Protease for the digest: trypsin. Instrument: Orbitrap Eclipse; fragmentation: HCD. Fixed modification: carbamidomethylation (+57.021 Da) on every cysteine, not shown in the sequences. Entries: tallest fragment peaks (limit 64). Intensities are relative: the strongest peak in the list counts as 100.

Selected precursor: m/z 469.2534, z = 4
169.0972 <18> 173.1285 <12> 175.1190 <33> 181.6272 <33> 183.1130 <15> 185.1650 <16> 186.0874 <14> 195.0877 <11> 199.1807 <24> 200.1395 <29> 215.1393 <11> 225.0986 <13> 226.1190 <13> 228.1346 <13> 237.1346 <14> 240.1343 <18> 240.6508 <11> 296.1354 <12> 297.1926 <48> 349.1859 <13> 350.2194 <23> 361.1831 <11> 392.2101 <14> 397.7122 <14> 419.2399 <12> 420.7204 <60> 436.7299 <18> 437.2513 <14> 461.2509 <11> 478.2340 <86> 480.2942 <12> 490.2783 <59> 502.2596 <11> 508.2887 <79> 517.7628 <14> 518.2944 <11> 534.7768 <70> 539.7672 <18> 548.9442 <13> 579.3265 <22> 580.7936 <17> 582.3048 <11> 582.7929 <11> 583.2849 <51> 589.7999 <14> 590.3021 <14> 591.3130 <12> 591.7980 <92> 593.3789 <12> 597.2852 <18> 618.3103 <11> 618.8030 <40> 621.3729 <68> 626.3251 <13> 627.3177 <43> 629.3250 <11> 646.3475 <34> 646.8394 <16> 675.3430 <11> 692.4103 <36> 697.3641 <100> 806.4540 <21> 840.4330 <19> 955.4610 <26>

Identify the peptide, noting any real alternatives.
LVHSALANLDGHQENKK - 0.99

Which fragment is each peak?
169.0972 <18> [none] 173.1285 <12> [none] 175.1190 <33> [none] 181.6272 <33> [none] 183.1130 <15> [none] 185.1650 <16> [a2] 186.0874 <14> [AN internal] 195.0877 <11> [GH internal] 199.1807 <24> [none] 200.1395 <29> [NL-CO internal] 215.1393 <11> [none] 225.0986 <13> [HS internal] 226.1190 <13> [none] 228.1346 <13> [NL internal] 237.1346 <14> [VH internal] 240.1343 <18> [none] 240.6508 <11> [none] 296.1354 <12> [HSA internal] 297.1926 <48> [none] 349.1859 <13> [none] 350.2194 <23> [b3] 361.1831 <11> [none] 392.2101 <14> [y6++] 397.7122 <14> [none] 419.2399 <12> [b4-H2O] 420.7204 <60> [y7++] 436.7299 <18> [none] 437.2513 <14> [b4] 461.2509 <11> [none] 478.2340 <86> [y8++] 480.2942 <12> [a5] 490.2783 <59> [b5-H2O] 502.2596 <11> [none] 508.2887 <79> [b5] 517.7628 <14> [none] 518.2944 <11> [y4] 534.7768 <70> [y9++] 539.7672 <18> [none] 548.9442 <13> [none] 579.3265 <22> [none] 580.7936 <17> [none] 582.3048 <11> [none] 582.7929 <11> [y10-H2O++] 583.2849 <51> [y10-NH3++] 589.7999 <14> [none] 590.3021 <14> [none] 591.3130 <12> [none] 591.7980 <92> [y10++] 593.3789 <12> [a6] 597.2852 <18> [none] 618.3103 <11> [y11-H2O++] 618.8030 <40> [y11-NH3++] 621.3729 <68> [b6] 626.3251 <13> [none] 627.3177 <43> [y11++] 629.3250 <11> [y5-NH3] 646.3475 <34> [y5] 646.8394 <16> [none] 675.3430 <11> [y12-NH3++] 692.4103 <36> [b7] 697.3641 <100> [none] 806.4540 <21> [b8] 840.4330 <19> [y7] 955.4610 <26> [y8]

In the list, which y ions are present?
y4, y5, y6, y7, y8, y9, y10 and y11.

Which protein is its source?
Nucleolar protein 8 (Nol8, G3HP25), residues 760 to 776; the same sequence is also encoded elsewhere (other genes: 1).

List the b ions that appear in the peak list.
b3, b4, b5, b6, b7 and b8.

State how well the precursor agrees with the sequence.
The m/z should be 469.2524 in theory, so the error is +2.1 ppm.